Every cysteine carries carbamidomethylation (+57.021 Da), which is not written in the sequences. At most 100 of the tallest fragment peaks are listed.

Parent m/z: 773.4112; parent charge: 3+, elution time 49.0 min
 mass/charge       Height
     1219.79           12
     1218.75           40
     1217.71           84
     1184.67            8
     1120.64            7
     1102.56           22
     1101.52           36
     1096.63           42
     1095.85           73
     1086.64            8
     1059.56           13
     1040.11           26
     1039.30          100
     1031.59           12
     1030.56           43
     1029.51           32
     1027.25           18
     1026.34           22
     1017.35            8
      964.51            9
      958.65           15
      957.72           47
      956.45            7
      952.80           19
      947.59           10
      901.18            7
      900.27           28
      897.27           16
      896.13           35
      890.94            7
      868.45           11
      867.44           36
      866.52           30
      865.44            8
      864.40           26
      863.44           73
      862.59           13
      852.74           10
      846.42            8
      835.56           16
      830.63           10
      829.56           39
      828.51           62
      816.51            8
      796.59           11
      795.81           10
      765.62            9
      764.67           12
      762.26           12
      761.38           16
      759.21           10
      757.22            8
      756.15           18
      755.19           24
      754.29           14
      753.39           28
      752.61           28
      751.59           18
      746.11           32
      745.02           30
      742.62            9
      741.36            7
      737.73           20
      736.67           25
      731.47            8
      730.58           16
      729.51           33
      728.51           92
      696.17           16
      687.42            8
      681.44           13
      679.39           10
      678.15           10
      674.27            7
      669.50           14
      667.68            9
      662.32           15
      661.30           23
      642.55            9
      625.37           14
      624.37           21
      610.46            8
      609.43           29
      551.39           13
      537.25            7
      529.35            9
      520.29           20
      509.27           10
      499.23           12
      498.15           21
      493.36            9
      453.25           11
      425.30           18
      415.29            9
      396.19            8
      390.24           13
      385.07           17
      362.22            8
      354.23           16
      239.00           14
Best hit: KLYDEVDTHPYEVSLQILR
P(correct): 90%
Could also be: n/a
PTMs: none
Precursor error: +7.1 ppm
Bonds covered: 13 of 18
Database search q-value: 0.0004
From protein: Protein kinase domain-containing protein (Tb10.6k15.1800, Q38AA0)
Location: 137-155
Measured neutral mass: 2317.212 Da
Stretches of unproven order: Y3-D4, V6-D7, Q16-R19
Peak labels: y17(2+) (1039.30); y12(2+) (728.51); y10 (1217.71); y18(2+) (1095.85); b7 (863.44); y7 (828.51); y16(2+) or y8 (957.72); y10 isotope (1218.75); y7 isotope (829.56); b9 (1101.52); y6 (729.51); b12(2+) (746.11); y10(2+) (609.43); y15(2+) (900.27); b7 isotope (864.40); b9 isotope (1102.56); b4 (520.29); y14(2+) (835.56); y6 isotope (730.58); b11(2+) (681.44); b9(2+) (551.39); y11(2+) (678.15); y5 (642.55); y4 (529.35); b8 (964.51); b7-NH3 (846.42); y18-H2O(2+) (1086.64); y9 (1120.64); y15-H2O(2+) (890.94)

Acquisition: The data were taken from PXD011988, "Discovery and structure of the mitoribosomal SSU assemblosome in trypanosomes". The sample was taken from Trypanosoma brucei brucei TREU927. Conditions of this sample: strain: TREU927; material: affinity-purified mitoribosomal small subunit assembly intermediate. The proteins were cleaved with trypsin. The mass spectrometer used for acquisition was LTQ Orbitrap Elite. Fragments were measured at unit resolution, so match them within 0.5 m/z.